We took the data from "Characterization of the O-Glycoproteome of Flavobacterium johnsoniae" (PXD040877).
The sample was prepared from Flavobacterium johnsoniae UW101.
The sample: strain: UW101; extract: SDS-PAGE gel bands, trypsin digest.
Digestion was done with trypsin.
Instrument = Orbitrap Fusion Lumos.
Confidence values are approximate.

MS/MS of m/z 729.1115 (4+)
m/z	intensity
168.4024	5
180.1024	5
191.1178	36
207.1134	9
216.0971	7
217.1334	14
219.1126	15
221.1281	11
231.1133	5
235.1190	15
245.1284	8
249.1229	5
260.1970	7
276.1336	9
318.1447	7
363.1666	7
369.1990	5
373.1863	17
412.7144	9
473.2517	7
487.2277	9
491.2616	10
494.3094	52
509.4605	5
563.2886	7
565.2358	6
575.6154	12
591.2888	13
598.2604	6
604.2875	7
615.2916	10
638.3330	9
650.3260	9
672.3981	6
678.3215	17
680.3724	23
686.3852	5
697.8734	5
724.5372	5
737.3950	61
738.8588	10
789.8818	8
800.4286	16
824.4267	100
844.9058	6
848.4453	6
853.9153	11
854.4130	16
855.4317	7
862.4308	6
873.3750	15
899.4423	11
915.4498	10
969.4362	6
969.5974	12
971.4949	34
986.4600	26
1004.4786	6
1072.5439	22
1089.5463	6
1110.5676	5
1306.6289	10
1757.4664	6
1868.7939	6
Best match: FAPFQNQEEIKFQSFTFSGGEPHIK - probable
Precursor error: +1.2 ppm | Backbone bonds with an ion: 11 of 24 | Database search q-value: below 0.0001 | Species: Flavobacterium johnsoniae | Precursor neutral mass: 2912.417 Da | Order not fixed by the main ion series: F1-A2, P3-Q5, N6-I10, K11-Q13, S14-F15, G20-E21, P22-H23, I24-K25
Fragment annotation: y2 +IK = 260.1970, y4 +PH = 494.3094, y6 +GE = 680.3724, y7 +G = 737.3950, y7++ = 369.1990, y8 +S = 824.4267, y8++ = 412.7144, y9 +F = 971.4949, y10 +T = 1072.5439, y12 +SF = 1306.6289, y15++ +KFQ = 855.4317, b2 +FA = 219.1126, b5 +PFQ = 591.2888, a2 = 191.1178, internal QS = 216.0971, internal PF-CO = 217.1334, internal FT-CO = 221.1281, internal FT-H2O = 231.1133, internal PH = 235.1190, internal PF = 245.1284, internal FT = 249.1229, internal FQ = 276.1336, internal FQS = 363.1666, internal PFQ = 373.1863, internal PFQN = 487.2277, internal KFQS = 491.2616, internal PFQNQ = 615.2916